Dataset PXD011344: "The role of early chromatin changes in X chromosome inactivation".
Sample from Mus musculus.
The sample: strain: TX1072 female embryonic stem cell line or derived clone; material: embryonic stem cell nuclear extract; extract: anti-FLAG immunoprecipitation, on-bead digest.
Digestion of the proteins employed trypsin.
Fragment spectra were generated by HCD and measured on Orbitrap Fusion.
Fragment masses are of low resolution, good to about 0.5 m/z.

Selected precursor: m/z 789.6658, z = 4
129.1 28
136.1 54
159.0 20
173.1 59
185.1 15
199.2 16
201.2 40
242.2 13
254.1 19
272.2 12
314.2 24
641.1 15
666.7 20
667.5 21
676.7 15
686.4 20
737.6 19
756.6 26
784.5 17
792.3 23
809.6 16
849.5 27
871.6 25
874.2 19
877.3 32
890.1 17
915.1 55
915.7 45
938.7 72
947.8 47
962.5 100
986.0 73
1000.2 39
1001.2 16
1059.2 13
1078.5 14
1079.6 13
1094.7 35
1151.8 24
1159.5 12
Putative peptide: ASIAALEAKIAQLEEQLDNETKERQAASK (prob. 0.90)
Formula: C133H227N39O49 | Theoretical neutral mass: 3154.6470 Da | Mass error: -4.1 ppm | Bond coverage: 10 of 28 | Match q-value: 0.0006 | From protein: Myosin-9 (Myh9, Q8VDD5)
Ion assignments: 809.6: y14++, 874.2: y15++, 1059.2: y18++, 1094.7: y19++, 877.3: y23+++, 915.1: y24+++, 962.5: y26+++, 1000.2: y27+++, 159.0: b2, 272.2: b3, 641.1: b13++, 947.8: b18++, 129.1: y1-H2O, 254.1: b3-H2O, 938.7: y16++ or y25+++